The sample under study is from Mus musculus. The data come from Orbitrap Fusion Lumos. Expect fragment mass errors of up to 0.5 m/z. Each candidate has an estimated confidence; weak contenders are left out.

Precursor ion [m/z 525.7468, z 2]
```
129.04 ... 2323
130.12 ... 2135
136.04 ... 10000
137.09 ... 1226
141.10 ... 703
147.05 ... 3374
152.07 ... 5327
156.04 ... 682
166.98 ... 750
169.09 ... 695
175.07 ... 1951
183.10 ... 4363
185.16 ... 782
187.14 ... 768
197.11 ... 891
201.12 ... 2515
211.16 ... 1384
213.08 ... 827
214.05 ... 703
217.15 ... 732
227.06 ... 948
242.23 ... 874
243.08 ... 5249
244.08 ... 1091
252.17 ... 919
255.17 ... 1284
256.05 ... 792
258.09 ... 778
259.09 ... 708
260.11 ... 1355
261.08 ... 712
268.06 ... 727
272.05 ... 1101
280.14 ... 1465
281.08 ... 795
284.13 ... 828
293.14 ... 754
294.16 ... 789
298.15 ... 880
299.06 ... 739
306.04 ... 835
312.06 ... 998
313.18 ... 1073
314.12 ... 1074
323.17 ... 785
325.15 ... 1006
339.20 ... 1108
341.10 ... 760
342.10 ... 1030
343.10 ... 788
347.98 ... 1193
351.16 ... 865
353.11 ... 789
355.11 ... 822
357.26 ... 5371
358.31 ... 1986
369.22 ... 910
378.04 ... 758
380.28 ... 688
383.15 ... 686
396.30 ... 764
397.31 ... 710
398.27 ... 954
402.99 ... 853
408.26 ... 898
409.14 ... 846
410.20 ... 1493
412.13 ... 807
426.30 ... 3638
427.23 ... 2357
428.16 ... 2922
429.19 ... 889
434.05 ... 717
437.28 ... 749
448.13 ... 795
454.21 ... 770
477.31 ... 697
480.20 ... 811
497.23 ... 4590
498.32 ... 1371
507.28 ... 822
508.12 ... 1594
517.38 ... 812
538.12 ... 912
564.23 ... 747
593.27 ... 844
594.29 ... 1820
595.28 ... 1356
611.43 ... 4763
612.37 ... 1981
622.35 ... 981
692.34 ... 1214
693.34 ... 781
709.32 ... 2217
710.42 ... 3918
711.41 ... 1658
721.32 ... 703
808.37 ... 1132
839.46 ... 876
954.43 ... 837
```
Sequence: NEPSVS[Phospho]IPK
How sure: fair, 70%
Next best: NEPS[Phospho]VSIPK, speculative, 15%; NEPSVS[Phospho]PIK, speculative, 10%
Protein match: Protein PRRC2C (Prrc2c, Q3TLH4)
Species: Mus musculus
Measured neutral mass: 1049.479 Da
Peak labels, taking the likeliest candidate: y1-H2O+ at 129.04; y1+ at 147.05; b2-NH3+ or y2-NH3+ at 227.06; b2+ or y2+ at 244.08; a3+ at 313.18; b3-H2O+ at 323.17; y3-H2O+ at 339.20; b3+ at 341.10; y3+ at 357.26; b4-H2O+ at 410.20; y4-H3PO4+ at 426.30; b4+ at 428.16; b4+ isotope at 429.19; y6-H2O+ at 692.34; b7-H3PO4+ or y7-H3PO4+ at 709.32; y6+ at 710.42; y6+ isotope at 711.41